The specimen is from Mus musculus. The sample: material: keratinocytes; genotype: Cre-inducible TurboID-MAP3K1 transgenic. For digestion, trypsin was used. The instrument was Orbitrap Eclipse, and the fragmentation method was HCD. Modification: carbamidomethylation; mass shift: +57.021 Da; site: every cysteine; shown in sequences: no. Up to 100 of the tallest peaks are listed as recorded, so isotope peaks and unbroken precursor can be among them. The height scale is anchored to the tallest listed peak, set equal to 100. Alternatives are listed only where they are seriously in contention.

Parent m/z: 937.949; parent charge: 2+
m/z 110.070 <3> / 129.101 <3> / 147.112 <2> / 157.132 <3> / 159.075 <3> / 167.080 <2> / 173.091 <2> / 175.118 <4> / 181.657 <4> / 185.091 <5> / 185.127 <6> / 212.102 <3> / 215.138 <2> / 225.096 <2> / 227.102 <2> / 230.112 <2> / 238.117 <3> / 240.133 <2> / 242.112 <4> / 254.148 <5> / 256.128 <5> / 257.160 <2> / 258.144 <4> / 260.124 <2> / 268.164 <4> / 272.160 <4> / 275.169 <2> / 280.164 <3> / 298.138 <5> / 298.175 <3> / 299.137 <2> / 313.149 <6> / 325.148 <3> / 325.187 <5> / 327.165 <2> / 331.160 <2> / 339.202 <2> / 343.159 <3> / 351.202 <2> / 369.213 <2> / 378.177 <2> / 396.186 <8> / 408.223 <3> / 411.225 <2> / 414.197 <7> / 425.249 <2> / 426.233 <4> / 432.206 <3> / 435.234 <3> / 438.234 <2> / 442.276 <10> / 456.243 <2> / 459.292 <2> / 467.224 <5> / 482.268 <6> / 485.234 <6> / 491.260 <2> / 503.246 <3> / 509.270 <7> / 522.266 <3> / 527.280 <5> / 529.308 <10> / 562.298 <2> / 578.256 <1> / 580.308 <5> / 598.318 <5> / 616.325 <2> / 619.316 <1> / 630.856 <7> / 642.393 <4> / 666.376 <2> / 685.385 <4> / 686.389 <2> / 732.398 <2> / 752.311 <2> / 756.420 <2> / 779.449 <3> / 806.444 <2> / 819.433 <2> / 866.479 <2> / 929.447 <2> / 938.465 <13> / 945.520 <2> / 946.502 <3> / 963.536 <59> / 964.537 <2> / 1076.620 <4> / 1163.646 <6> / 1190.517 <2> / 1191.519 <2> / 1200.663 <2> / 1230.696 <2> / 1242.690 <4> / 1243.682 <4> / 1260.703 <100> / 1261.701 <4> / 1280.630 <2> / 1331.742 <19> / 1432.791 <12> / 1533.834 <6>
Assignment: ELESHSSWYAPEALQK
Confidence: 0.90
Mods: none
Calculated mass: 1873.8846 Da
Matched intensity: 7%
Protein: Stromal interaction molecule 1 (Stim1, P70302)
Position in protein: 334-349
Residues whose order the peaks leave open: E1-Y9, P11-E12, A13-L14
Marked peaks:
110.070,imm. H
129.101,y1-H2O
147.112,y1
215.138,a2
257.160,y2-H2O
258.144,y2-NH3
275.169,y2
459.292,y4
578.256,b5-H2O
685.385,y6
686.389,y6 M+1
752.311,b7-H2O
756.420,y7
929.447,precursor-NH3++
1190.517,b10
1191.519,b10 M+1
Likely interfering peptide: IASATTAPSIPSHLSPGLR, 2+, precursor 938.52. Ions: y1 175.118, b2 185.127, b3 272.160, y4 442.276, y5 529.308, b7 616.325, y6 642.393, y7 779.449, y8 866.479, y9 963.536, y10 1076.620, y11 1163.646, y12 1260.703, y13 1331.742, y14 1432.791, y15 1533.834